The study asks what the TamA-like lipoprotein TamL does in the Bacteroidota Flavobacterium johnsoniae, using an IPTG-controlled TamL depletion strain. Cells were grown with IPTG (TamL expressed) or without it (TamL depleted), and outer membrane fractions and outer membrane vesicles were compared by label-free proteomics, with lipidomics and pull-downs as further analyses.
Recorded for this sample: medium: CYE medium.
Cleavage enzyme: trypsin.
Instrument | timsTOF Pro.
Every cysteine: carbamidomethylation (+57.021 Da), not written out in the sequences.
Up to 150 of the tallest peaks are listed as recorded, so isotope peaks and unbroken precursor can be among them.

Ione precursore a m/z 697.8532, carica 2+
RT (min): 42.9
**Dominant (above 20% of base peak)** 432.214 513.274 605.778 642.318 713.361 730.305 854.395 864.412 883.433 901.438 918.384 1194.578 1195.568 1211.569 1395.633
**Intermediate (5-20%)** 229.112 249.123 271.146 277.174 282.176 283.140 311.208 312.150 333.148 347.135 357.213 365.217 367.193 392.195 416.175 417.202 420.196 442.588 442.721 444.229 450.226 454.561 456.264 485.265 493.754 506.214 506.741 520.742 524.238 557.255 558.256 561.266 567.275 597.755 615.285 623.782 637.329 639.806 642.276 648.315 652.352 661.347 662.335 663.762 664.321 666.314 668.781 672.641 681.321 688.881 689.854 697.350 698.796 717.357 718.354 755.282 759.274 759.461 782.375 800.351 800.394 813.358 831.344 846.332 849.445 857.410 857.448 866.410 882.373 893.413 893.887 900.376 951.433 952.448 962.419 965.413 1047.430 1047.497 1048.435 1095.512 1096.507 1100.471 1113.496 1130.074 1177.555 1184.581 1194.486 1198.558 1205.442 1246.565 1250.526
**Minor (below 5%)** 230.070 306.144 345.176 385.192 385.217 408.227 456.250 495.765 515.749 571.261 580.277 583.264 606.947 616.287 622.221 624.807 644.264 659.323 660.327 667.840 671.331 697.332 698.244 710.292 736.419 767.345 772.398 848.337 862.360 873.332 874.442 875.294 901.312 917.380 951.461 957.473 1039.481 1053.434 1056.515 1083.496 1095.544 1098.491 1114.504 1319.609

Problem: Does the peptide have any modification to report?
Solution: No, none to report.

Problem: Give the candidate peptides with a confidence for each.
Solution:
* VTVGSSFGVEGAER - firm, 99%

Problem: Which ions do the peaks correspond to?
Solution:
- 432.214: y4
- 561.266: y5
- 717.357: y7
- 864.412: y8
- 951.461: y9
- 1095.512: y11
- 1194.578: y12
- 648.315: y13 2+
- 357.213: b4
- 642.318: y6-H2O
- 1177.555: y12-NH3
- 639.806: y13-NH3 2+
- 282.176: b3-H2O
- 513.274: b6-H2O
- 1096.507: y11 iso1

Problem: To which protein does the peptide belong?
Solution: Translocation and assembly module TamB C-terminal domain-containing protein (BKM63_10600, A0A1J7C8R5), residues 1579 to 1592; number of other genes with the same peptide: 1.

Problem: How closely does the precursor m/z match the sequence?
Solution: Taking 697.8492 as the calculated m/z, the error equals +5.8 ppm.

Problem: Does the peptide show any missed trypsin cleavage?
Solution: Count: 0.